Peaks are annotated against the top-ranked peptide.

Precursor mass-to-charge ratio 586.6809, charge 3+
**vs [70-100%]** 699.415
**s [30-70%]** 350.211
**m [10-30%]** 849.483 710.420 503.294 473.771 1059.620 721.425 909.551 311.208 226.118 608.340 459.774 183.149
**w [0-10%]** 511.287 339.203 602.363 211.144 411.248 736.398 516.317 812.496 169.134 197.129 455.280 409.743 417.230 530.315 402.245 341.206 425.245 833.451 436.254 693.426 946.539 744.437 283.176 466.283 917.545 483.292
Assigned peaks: 402.245 [y3] | 503.294 [y4] | 602.363 [y5] | 699.415 [y6] | 350.211 [y6++] | 812.496 [y7] | 909.551 [y8] | 455.280 [y8++] | 710.420 [y13++] | 226.118 [b3] | 339.203 [b4] | 436.254 [b5] | 736.398 [b8] | 849.483 [b9] | 425.245 [b9++] | 946.539 [b10] | 473.771 [b10++] | 1059.620 [b11] | 530.315 [b11++] | 341.206 [y6-H2O++] | 311.208 [a4] | 169.134 [int. PV-CO] | 183.149 [int. PL-CO] | 197.129 [int. PV] | 211.144 [int. PL] | 283.176 [int. PGK] | 511.287 [int. PGKDI] | 608.340 [int. PLPGKD]
Candidate sequences:
#1 AGPLPGKDIPLPVTVQR [0.99]
Monoisotopic mass: 1757.0200 Da
Mass error: +0.5 ppm
Matched intensity: 87%
Bonds covered: 10 of 16
Order not fixed by the main ion series: A1-P3, G6-D8, V15-R17

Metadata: Recorded for this sample: run type: standard. Note that fragmentation was by HCD. No biological sample was used; the peptides were synthesised.